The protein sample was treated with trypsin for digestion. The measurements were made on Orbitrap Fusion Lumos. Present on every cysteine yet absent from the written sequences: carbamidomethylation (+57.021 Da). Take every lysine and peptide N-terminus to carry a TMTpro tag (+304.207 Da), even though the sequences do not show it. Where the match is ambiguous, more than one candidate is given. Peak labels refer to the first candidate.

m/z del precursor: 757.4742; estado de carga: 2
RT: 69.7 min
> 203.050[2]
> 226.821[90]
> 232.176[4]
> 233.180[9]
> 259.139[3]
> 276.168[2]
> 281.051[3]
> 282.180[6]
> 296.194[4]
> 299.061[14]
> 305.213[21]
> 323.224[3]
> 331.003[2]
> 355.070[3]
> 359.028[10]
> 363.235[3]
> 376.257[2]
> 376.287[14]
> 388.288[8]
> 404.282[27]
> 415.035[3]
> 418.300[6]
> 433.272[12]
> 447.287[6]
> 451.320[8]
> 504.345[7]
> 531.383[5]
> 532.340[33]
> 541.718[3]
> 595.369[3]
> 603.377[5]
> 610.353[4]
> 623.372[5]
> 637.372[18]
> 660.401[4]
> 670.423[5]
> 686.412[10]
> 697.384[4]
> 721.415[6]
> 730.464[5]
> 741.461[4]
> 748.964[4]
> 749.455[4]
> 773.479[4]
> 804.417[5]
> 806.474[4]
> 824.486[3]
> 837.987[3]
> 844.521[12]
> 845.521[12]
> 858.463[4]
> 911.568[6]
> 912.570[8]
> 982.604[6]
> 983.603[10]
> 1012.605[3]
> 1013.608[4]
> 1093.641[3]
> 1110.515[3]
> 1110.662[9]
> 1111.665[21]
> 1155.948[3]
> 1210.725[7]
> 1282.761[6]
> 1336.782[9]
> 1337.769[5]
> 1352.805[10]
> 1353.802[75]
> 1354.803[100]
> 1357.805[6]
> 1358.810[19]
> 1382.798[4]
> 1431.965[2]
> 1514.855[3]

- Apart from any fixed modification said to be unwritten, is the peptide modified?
  No, nothing to report.

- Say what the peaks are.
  {"y2": 276.168, "y6": 670.423, "y7": 741.461, "y9": 911.568, "y10": 982.604, "y11": 1110.662, "b1": 404.282, "b2": 532.340, "b3": 603.377, "b4": 660.401, "b5": 773.479, "b6": 844.521, "b8": 1012.605, "y2-NH3": 259.139, "y11-NH3": 1093.641, "a1": 376.287, "a2": 504.345, "parent-NH3^2": 748.964, "int(LAP)": 282.180, "whole tag": 305.213, "b6 isotope": 845.521}

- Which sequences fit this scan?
  1. VQAGLAPALITR, probability 0.99

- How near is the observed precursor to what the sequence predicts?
  The calculated m/z comes out at 757.4729, for an error of +1.7 ppm.

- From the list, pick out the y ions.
  y2, y6, y7, y9, y10 and y11.

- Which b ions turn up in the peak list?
  b1, b2, b3, b4, b5, b6 and b8.